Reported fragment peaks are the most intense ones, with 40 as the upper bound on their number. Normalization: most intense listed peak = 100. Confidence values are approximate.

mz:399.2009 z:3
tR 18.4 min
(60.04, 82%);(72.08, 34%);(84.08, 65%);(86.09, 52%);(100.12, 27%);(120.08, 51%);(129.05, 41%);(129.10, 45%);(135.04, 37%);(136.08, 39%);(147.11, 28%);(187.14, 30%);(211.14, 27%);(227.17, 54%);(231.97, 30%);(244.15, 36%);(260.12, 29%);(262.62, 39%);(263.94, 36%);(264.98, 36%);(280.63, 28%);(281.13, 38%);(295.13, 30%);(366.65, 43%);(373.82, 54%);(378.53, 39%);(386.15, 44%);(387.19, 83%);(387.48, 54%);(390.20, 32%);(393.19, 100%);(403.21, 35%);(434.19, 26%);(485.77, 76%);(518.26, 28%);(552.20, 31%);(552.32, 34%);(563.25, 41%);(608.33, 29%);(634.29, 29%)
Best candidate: (-17.03)-QHHTTGSGFIK (prob. 0.90)
Formula: C53H78N16O16 | Theoretical neutral mass: 1194.5782 Da | Error: +2.3 ppm | Explained intensity: 18% | Bond coverage: 3 of 10 | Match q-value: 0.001 | Source protein: Maternal effect embryo arrest 59 (L484_009299, W9QYM1) | Protein positions: 110-120
Identified fragments: 86.09 imm. L/I, 120.08 imm. F, 147.11 y1, 386.15 b3, 393.19 prec-H2O^3, 608.33 y6

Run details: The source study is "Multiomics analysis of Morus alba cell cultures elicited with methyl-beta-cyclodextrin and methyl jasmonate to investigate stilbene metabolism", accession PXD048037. The sample analysed here came from Morus alba. Experimental condition: material: suspension culture cells; extract: total protein, phenol extraction, tryptic digest. Proteolysis was carried out with trypsin. How were the spectra acquired? On 6550 iFunnel Q-TOF LC/MS, using CID.